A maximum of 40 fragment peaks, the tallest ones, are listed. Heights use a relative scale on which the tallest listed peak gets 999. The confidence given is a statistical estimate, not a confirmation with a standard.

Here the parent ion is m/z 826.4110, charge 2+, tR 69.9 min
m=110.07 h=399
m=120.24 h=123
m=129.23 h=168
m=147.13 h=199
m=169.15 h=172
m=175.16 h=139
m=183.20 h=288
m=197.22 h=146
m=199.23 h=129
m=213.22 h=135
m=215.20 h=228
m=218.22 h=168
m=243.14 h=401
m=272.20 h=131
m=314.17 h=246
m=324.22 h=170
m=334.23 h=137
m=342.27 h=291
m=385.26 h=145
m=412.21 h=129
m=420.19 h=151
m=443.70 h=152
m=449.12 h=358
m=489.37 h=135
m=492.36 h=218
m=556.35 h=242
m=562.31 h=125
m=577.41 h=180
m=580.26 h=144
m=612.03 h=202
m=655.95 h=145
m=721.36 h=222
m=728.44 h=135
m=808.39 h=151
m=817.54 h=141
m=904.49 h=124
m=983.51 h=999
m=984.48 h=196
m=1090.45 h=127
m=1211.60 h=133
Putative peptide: [Delta:H(2)C(2)]-VAHDISSYSFVAMAK
Certainty: 85%
PTMs: an acetaldehyde adduct on the N-terminus | Bonds covered: 7 of 14 | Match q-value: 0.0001 | Neutral mass: 1650.807 Da
Annotation: 110.07 = immonium H, 120.24 = immonium F, 129.23 = y1-H2O+, 147.13 = y1+, 169.15 = a2+, 197.22 = b2+, 218.22 = y2+, 334.23 = b3+, 420.19 = y4+, 449.12 = b4+, 562.31 = b5+, 728.44 = y13++, 817.54 = precursor-H2O++, 1090.45 = y10+

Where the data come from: The sample material stems from Salmonella phage SPN3US. Experimental condition: material: cells; medium: M9CA medium with glucose. Digestion of the proteins employed trypsin. MS used: Orbitrap Fusion Lumos. Expect fragment mass errors of up to 0.5 m/z.